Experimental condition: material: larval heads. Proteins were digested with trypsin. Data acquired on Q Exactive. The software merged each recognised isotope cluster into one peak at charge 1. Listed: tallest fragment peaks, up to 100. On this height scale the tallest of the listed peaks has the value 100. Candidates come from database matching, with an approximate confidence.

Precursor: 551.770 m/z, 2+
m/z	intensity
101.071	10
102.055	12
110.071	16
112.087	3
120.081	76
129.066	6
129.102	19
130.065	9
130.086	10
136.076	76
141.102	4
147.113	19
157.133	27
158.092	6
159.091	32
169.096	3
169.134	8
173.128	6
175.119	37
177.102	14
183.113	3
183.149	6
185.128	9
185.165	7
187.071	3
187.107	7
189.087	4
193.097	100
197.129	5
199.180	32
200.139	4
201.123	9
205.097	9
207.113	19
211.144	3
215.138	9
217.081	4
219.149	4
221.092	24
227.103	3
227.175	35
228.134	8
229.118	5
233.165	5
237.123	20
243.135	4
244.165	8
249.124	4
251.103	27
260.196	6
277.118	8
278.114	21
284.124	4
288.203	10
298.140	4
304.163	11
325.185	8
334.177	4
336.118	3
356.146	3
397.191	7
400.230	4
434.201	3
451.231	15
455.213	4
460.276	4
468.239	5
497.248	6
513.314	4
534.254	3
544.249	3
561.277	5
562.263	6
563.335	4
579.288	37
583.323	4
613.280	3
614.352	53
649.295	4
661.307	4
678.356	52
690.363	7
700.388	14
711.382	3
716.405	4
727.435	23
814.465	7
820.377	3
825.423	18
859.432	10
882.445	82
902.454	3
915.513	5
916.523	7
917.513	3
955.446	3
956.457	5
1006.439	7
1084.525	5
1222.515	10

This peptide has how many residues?
It contains 9 residues.

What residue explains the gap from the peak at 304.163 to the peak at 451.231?
A gap of 147.068 fits phenylalanine (F), residue mass 147.068.

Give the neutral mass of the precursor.
1101.525 Da, which is the difference m/z − 1.00728 multiplied by 2.

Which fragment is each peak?
y1 175.119 | y2 304.163 | y3 451.231 | y4 579.288 | y5 678.356 | y6 825.423 | y7 882.445 | b2 221.092 | b3 278.114 | y1-NH3 158.092 | y3-NH3 434.201 | y4-H2O 561.277 | y4-NH3 562.263 | a2 193.097 | internal GF-CO 177.102 | internal VQ-CO 200.139 | internal GF 205.097 | internal VQ 228.134 | internal FE-CO 249.124 | internal FE 277.118 | immonium Q 101.071 | immonium E 102.055 | immonium R-NH3 112.087 | immonium F 120.081 | immonium Y 136.076

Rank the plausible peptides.
GYGFVQFER
Estimated confidence: almost certain, 99%